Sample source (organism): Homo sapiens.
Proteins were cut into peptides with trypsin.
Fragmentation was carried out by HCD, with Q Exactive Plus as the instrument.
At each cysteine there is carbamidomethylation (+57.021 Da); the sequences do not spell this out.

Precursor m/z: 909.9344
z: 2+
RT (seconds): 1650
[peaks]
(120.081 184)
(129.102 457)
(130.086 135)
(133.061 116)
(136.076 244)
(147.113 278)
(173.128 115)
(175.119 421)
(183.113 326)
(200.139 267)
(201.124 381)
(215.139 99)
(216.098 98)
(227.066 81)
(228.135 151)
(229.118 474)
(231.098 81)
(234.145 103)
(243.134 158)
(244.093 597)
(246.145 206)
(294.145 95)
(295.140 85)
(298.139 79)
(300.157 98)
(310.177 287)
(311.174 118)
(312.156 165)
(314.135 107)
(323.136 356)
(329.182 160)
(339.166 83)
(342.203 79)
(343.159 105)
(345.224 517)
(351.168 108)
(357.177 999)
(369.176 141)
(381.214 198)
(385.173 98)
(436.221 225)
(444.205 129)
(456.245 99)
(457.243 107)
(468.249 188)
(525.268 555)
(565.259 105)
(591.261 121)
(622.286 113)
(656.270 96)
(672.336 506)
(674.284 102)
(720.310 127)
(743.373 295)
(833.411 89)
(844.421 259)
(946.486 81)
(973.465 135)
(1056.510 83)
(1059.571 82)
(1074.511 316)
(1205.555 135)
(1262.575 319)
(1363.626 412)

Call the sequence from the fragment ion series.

The precursor is at m/z 909.9344, its charge is 2+, and its neutral mass is 1817.854 Da.

We read the y series from the C-terminus, starting from water plus a proton (19.018):
y1 147.113: +128.095 = K
y2 310.177: +163.064 = Y
y3 381.214: +71.037 = A
y4 468.249: +87.035 = S
y5 525.268: +57.019 = G
y6 672.336: +147.068 = F
y7 743.373: +71.037 = A
y8 844.421: +101.048 = T
y9 973.465: +129.044 = E
y10 1074.511: +101.046 = T
y11 1205.555: +131.044 = M
y12 1262.575: +57.020 = G
y13 1363.626: +101.051 = T
Spacing between the final y ion and MH+: 455.24 = a stretch of undetermined residues

With a proton (1.007) as the starting point, the b ladder from the N-terminus reads:
b2 229.118: +228.111 = possibly D + L/I, or E + V, or M + P (order not shown)
b3 357.177: +128.059 = Q
b4 456.245: +99.068 = V

So far the sequence reads [gap 228.111]QVTGMTETAFGSAYK, with masses in place of the unread parts.

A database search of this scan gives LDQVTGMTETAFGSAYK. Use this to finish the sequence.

228.111: LD, 228.111 by calculation
Calculated mass 1817.851 Da; observed 1817.854 Da.

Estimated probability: 99%
Labelled peaks:
| m/z | ion |
|---|---|
| 147.113 | y1 |
| 310.177 | y2 |
| 381.214 | y3 |
| 468.249 | y4 |
| 525.268 | y5 |
| 672.336 | y6 |
| 743.373 | y7 |
| 844.421 | y8 |
| 973.465 | y9 |
| 1074.511 | y10 |
| 1205.555 | y11 |
| 1262.575 | y12 |
| 1363.626 | y13 |
| 229.118 | b2 |
| 357.177 | b3 |
| 456.245 | b4 |
| 129.102 | y1-H2O |
| 130.086 | y1-NH3 |
| 1056.510 | y10-H2O |
| 339.166 | b3-H2O |
| 201.124 | a2 |
| 329.182 | a3 |
| 200.139 | int(QV-CO) |
| 216.098 | int(GSA) |
| 228.135 | int(QV) |
| 231.098 | int(TE) |
| 244.093 | int(DQ) |
| 343.159 | int(DQV) |
| 120.081 | immonium F |
| 136.076 | immonium Y |